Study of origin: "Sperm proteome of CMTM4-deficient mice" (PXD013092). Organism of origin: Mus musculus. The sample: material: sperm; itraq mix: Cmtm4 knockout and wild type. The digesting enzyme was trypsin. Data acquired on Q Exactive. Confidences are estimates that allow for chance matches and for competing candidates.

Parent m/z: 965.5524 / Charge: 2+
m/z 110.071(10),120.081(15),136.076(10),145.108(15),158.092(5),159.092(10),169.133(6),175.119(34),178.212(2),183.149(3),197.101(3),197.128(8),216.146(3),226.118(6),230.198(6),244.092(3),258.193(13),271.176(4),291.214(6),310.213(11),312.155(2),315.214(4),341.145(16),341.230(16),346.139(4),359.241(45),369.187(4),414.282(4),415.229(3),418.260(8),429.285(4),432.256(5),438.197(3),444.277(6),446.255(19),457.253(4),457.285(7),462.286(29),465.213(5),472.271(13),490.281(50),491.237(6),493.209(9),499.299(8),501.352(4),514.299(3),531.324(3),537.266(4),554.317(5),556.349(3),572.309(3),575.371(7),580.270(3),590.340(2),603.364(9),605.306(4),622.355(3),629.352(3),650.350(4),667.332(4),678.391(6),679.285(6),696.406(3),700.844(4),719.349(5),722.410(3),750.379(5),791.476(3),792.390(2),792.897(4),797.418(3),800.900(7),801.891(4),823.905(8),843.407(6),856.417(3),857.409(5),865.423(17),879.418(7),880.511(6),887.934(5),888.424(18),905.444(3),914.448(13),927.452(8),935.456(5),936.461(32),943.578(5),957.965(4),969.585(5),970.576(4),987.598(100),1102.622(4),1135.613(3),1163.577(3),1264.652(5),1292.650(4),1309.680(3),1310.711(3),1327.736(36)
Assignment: (itraq4)-LTMIPQDPVLFVGTVR
Posterior probability: 0.99
Modifications: an iTRAQ 4-plex tag on the N-terminus
Formula: C86[13C]3H148N21[15N]O23S
Share of listed intensity explained: 57%
Bonds covered: 11 of 15
Precursor neutral mass: 1929.090 Da
Stretches of unproven order: P5-Q6, P8-V9, G13-V15
Annotation: 120.08 Imm-F; 145.11 tag ion; 158.09 y1-NH3; 169.13 int PV-CO; 175.12 y1; 197.13 int PV; 226.12 int PQ; 230.20 a1; 244.09 int QD; 258.19 b1; 310.21 int PVL; 312.16 int DPV; 341.15 int PQD; 341.23 b2-H2O; 359.24 b2; 415.23 y4-NH3; 432.26 y4; 438.20 int PQDP; 462.29 a3; 472.27 b3-H2O; 490.28 b3; 514.30 y5-NH3; 531.32 y5; 537.27 int PQDPV; 556.35 int PVLFV; 575.37 a4; 603.36 b4; 650.35 int PQDPVL; 678.39 y6; 791.48 y7; 969.59 y9-H2O; 970.58 y9-NH3; 987.60 y9; 1102.62 y10; 1310.71 y12-NH3; 1327.74 y12